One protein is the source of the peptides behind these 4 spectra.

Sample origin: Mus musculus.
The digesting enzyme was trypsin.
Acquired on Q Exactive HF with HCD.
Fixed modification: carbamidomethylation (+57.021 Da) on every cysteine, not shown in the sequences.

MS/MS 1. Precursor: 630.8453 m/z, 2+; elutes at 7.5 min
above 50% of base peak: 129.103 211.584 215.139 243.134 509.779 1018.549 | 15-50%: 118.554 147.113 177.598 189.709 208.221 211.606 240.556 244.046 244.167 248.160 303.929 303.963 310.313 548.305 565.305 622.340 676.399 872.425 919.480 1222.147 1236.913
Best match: LEVENKGDKTK
Assignment confidence: very strong, 99%
Explained peaks: 129.103 y1-H2O | 147.113 y1 | 215.139 a2 | 243.134 b2 | 248.160 y2 | 509.779 y9(2+) | 548.305 y5 | 676.399 y6 | 919.480 y8 | 1018.549 y9

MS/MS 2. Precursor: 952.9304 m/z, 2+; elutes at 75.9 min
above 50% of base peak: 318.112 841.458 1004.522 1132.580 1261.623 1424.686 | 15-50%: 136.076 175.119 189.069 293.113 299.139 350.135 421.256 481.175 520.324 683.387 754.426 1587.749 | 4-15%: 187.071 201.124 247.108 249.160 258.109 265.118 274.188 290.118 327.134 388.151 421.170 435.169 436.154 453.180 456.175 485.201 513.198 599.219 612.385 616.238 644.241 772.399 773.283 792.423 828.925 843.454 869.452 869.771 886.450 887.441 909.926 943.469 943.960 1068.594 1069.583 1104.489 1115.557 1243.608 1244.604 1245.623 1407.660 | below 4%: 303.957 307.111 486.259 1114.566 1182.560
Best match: MGEYYEQYSAYVFVR
Assignment confidence: very strong, 99%
Explained peaks: 136.076 immonium Y | 175.119 y1 | 187.071 int. GE | 189.069 b2 | 258.109 int. EQ | 265.118 int. EY-CO | 274.188 y2 | 290.118 a3 | 293.113 int. EY | 299.139 int. YY-CO | 318.112 b3 | 327.134 int. YY | 350.135 int. GEY | 421.170 int. YEQ | 421.256 y3 | 453.180 a4 | 456.175 int. EYY | 481.175 b4 | 485.201 int. YSAY | 513.198 int. GEYY | 520.324 y4 | 644.241 b5 | 683.387 y5 | 754.426 y6 | 773.283 b6 | 841.458 y7 | 1004.522 y8 | 1114.566 y9-H2O | 1115.557 y9-NH3 | 1132.580 y9 | 1243.608 y10-H2O | 1244.604 y10-NH3 | 1261.623 y10 | 1407.660 y11-NH3 | 1424.686 y11 | 1587.749 y12

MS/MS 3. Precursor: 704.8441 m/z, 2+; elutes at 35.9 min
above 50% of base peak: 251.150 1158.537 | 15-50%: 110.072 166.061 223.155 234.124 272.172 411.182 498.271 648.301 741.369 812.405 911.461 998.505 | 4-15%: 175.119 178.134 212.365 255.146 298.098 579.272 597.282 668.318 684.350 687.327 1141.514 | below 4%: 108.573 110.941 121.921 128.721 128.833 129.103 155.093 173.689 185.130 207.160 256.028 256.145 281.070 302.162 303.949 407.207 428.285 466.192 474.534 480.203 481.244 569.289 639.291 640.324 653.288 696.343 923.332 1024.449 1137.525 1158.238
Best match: LHCSVAGWPEPR
Assignment confidence: very strong, 99%
Explained peaks: 110.072 immonium H | 175.119 y1 | 223.155 a2 | 251.150 b2 | 255.146 y2-NH3 | 272.172 y2 | 298.098 int. HC | 411.182 b3 | 480.203 b4-H2O | 481.244 y4-NH3 | 498.271 y4 | 569.289 a5 | 579.272 b5-H2O | 597.282 b5 | 639.291 y11-H2O(2+) | 640.324 a6 | 648.301 y11(2+) | 668.318 b6 | 684.350 y5 | 741.369 y6 | 812.405 y7 | 998.505 y9 | 1137.525 b10 | 1141.514 y10-NH3 | 1158.537 y10

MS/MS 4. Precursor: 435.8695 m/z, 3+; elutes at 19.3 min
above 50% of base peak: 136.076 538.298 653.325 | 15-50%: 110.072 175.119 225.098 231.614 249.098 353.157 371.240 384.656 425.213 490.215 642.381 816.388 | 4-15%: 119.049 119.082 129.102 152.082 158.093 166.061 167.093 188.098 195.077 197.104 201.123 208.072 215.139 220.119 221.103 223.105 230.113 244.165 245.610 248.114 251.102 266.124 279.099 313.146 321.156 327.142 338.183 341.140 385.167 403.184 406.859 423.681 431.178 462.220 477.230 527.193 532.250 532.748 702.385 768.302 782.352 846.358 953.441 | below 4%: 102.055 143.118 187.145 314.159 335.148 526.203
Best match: SHQHYDLSYR
Assignment confidence: very strong, 99%
Explained peaks: 110.072 immonium H | 136.076 immonium Y | 158.093 y1-NH3 | 175.119 y1 | 197.104 a2 | 201.123 int. LS | 225.098 b2 | 245.610 b4(2+) | 251.102 int. SY | 266.124 int. HQ | 279.099 int. YD | 321.156 y2-NH3 | 327.142 b5(2+) | 335.148 b3-H2O | 338.183 y2 | 353.157 b3 | 384.656 b6(2+) | 403.184 int. HQH | 406.859 y9(3+) | 425.213 y3 | 462.220 a4 | 477.230 y7(2+) | 490.215 b4 | 532.250 y8-H2O(2+) | 532.748 y8-NH3(2+) | 538.298 y4 | 653.325 y5 | 768.302 b6 | 816.388 y6 | 953.441 y7

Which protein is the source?
Myomesin-1 (Myom1, Q62234).